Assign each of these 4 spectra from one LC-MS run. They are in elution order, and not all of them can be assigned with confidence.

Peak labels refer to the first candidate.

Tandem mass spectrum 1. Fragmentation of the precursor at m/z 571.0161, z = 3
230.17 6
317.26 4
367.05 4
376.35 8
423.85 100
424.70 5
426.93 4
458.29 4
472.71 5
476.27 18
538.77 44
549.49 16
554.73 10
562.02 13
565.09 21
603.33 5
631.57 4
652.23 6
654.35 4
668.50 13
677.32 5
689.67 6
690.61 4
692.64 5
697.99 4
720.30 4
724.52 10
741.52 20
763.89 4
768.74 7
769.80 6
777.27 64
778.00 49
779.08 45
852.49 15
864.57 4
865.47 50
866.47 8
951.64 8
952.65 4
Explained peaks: y(1) 376.35; y(3) 2+ 423.85; y(5) 2+ 554.73; y(8) 2+ 697.99; b(1) 317.26; b(4) 603.33; b(6) 865.47; b(8) 2+ 668.50; precursor-H2O 3+ 565.09; b(6) iso1 866.47
Proposed sequence: (tmt)-SQSAFDLK(tmt)K(tmt) - 75%

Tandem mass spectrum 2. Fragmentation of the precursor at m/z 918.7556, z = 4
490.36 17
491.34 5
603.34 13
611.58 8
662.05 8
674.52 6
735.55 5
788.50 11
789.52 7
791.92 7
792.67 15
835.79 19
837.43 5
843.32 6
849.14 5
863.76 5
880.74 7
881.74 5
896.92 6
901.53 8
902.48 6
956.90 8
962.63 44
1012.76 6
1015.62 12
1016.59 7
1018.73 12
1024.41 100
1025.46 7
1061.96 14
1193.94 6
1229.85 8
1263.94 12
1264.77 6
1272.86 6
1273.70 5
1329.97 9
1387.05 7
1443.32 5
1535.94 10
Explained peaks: y(2) 490.36; y(3) 603.34; y(4) 674.52; y(5) 788.50; y(6) 901.53; y(7) 1015.62; y(13) 2+ 837.43; b(10) 2+ 611.58; b(11) 2+ 662.05; b(12) 2+ 735.55; b(13) 2+ 791.92; b(14) 2+ 835.79; b(23) 2+ 1272.86; b(23)-H2O 2+ 1263.94; y(2) iso1 491.34; y(5) iso1 789.52; y(7) iso1 1016.59
Proposed sequence: (tmt)-RTVPPAVTGITFLSGGQSEEEASINLNAINK(tmt) - 99%
Monoisotopic mass: 3670.9936 Da
Mass error: -0.1 ppm
Matched intensity: 34%
Backbone bonds with an ion: 13 of 30
From protein: Fructose-bisphosphate aldolase A (ALDOA, P04075)
Order not fixed by the main ion series: R1-I10, G15-S18, E19-S23, N30-K31

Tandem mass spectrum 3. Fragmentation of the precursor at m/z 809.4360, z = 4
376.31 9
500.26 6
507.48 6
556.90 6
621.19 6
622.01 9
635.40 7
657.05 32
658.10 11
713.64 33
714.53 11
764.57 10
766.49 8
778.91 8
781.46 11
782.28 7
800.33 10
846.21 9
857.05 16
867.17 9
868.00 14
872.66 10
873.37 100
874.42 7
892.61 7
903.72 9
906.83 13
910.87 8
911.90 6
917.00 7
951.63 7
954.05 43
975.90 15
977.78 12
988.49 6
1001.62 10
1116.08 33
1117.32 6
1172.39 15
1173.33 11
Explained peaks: y(1) 376.31; y(2) 507.48; y(3) 635.40; y(4) 764.57; y(5) 892.61; y(15) 3+ 713.64; b(7) 2+ 500.26; b(12) 2+ 800.33; b(17) 2+ 1116.08; b(18) 2+ 1172.39; y(6)-NH3 988.49; b(5)-H2O 766.49
Proposed sequence: (tmt)-VTQILQSPAFREDLEC(cam)LIQEQMK(tmt) - 90%
Monoisotopic mass: 3233.7194 Da
Mass error: -1.4 ppm
Matched intensity: 27%
Backbone bonds with an ion: 9 of 22
From protein: Gamma-adducin (ADD3, Q9UEY8)
Order not fixed by the main ion series: V1-S7, A9-E12, D13-L17

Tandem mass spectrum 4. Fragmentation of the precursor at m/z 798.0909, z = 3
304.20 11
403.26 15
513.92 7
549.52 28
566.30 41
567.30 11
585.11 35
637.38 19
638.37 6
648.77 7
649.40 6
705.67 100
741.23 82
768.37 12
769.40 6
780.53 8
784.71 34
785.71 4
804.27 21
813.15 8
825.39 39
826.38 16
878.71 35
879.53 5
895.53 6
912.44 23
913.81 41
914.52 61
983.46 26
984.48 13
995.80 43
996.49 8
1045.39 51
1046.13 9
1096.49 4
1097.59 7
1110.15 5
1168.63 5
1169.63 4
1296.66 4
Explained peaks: y(2) 304.20; y(3) 403.26; y(4) 566.30; y(5) 637.38; y(6) 768.37; y(7) 825.39; y(8) 912.44; y(9) 983.46; y(10) 1096.49; b(5) 780.53; b(6) 895.53; b(7) 2+ 513.92; b(8) 1097.59; b(9) 1168.63; b(10) 1296.66; b(11) 2+ 705.67; b(12) 2+ 741.23; b(13) 2+ 784.71; b(14) 2+ 813.15; b(15) 2+ 878.71; b(16) 2+ 913.81; b(17) 2+ 995.80; b(18) 2+ 1045.39; b(14)-H2O 2+ 804.27; y(4) iso1 567.30; y(5) iso1 638.37; y(6) iso1 769.40; y(7) iso1 826.38; y(9) iso1 984.48; b(9) iso1 1169.63
Proposed sequence: (tmt)-LPQLVDMAAQIASGMAYVER - 99%
Monoisotopic mass: 2391.2493 Da
Mass error: +0.6 ppm
Matched intensity: 81%
Backbone bonds with an ion: 14 of 19
From protein: Proto-oncogene tyrosine-protein kinase Src (SRC, P12931)
Order not fixed by the main ion series: L1-V5, E19-R20

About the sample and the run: The sample was sourced from Homo sapiens. Sample conditions: fraction: 18. Protein cleavage by trypsin. Instrument: Orbitrap Fusion Lumos; fragmentation: CID. The fragment scans are low resolution (about ±0.5 m/z).